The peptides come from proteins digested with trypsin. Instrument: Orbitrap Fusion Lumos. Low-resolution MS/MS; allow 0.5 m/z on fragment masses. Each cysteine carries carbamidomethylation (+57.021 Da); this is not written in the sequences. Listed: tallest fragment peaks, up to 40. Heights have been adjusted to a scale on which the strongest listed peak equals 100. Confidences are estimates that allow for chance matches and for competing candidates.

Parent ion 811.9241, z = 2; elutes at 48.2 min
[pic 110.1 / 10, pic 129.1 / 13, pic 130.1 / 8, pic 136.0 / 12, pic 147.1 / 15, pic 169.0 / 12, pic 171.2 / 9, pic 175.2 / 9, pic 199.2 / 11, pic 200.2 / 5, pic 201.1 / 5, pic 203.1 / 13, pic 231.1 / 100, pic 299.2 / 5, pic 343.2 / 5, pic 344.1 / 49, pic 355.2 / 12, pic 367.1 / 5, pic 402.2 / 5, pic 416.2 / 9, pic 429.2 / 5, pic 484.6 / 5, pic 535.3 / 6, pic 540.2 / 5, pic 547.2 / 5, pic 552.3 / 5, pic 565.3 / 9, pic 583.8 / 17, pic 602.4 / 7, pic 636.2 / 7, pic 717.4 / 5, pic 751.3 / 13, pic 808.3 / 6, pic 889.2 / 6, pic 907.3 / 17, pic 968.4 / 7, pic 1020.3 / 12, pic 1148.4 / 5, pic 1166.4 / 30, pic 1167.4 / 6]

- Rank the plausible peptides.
  * TEIIPTGGHDADGVLK (99%)

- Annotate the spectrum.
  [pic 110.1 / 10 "H immonium", pic 129.1 / 13 "y1-18", pic 130.1 / 8 "?", pic 136.0 / 12 "?", pic 147.1 / 15 "y1", pic 169.0 / 12 "?", pic 171.2 / 9 "?", pic 175.2 / 9 "?", pic 199.2 / 11 "?", pic 200.2 / 5 "?", pic 201.1 / 5 "?", pic 203.1 / 13 "a2", pic 231.1 / 100 "b2", pic 299.2 / 5 "?", pic 343.2 / 5 "?", pic 344.1 / 49 "b3", pic 355.2 / 12 "?", pic 367.1 / 5 "?", pic 402.2 / 5 "?", pic 416.2 / 9 "y4", pic 429.2 / 5 "a4", pic 484.6 / 5 "?", pic 535.3 / 6 "y11^2+", pic 540.2 / 5 "?", pic 547.2 / 5 "?", pic 552.3 / 5 "?", pic 565.3 / 9 "?", pic 583.8 / 17 "y12^2+", pic 602.4 / 7 "y6", pic 636.2 / 7 "?", pic 717.4 / 5 "y7", pic 751.3 / 13 "b8-18", pic 808.3 / 6 "?", pic 889.2 / 6 "?", pic 907.3 / 17 "?", pic 968.4 / 7 "y10", pic 1020.3 / 12 "?", pic 1148.4 / 5 "?", pic 1166.4 / 30 "y12", pic 1167.4 / 6 "y12 iso1"]

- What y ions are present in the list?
  y1, y4, y6, y7, y10, y11 and y12.

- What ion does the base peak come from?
  mz=231.1; ion=b2; description=the first 2 residues (TE), charge 1+